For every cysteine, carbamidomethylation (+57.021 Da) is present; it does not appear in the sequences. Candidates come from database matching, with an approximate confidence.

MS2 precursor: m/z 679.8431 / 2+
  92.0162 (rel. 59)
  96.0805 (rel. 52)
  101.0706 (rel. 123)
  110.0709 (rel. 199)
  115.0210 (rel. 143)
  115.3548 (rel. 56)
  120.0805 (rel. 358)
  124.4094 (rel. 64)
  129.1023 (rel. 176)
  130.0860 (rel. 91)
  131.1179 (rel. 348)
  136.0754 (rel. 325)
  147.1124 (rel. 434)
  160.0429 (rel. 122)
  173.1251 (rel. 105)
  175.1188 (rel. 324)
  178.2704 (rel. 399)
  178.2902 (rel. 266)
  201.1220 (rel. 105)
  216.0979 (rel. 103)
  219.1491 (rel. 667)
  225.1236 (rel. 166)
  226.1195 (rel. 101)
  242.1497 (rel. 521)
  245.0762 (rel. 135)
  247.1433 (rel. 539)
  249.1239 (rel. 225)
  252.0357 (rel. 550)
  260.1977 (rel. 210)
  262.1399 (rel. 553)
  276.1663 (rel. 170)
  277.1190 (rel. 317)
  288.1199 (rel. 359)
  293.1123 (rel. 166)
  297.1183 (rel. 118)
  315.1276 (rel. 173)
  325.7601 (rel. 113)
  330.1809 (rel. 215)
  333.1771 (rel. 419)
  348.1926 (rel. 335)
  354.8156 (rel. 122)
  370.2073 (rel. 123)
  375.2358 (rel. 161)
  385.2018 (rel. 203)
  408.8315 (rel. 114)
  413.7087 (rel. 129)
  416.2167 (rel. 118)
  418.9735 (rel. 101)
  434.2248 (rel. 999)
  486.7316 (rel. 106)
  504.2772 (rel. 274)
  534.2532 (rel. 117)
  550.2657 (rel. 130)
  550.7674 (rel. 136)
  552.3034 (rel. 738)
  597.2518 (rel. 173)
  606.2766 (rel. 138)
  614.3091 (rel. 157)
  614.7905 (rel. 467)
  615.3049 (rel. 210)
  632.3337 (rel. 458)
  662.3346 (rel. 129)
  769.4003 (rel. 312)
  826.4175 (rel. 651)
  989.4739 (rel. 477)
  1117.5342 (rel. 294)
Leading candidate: IQQYGHQEVTR (prob. 99%)
PTMs: none
Elemental formula: C58H91N19O19
Calculated monoisotopic mass: 1357.6739 Da
Precursor error: -1.6 ppm
Cleavages seen: 9 of 10
Protein: Fibronectin (FN1, P02751)
Position in protein: 684-694
Neutral mass: 1357.672 Da
Cleavage: one end was not made by the enzyme
Peak annotations: y7 at 826.4175; b2 at 242.1497; y8 at 989.4739; y10-NH3^2+ at 614.7905; y5 at 632.3337; immonium Y at 136.0754; y1 at 175.1188; y6 at 769.4003; y9 at 1117.5342; y4 at 504.2772; y5-NH3 at 615.3049; y6^2+ at 385.2018; immonium H at 110.0709; y2 at 276.1663; b2-NH3 at 225.1236; y3 at 375.2358; y9-NH3^2+ at 550.7674; y9-H2O^2+ at 550.2657; y7^2+ at 413.7087; immonium Q at 101.0706; b3 at 370.2073; y8-NH3^2+ at 486.7316

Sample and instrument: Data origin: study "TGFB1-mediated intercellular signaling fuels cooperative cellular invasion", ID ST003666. The sample originates from Homo sapiens. Sample conditions: material: conditioned medium; strain: leader subpopulation. Digestion of the proteins employed trypsin. The instrument in this experiment was Thermo Orbitrap Fusion Lumos Tribrid; ions were fragmented by HCD.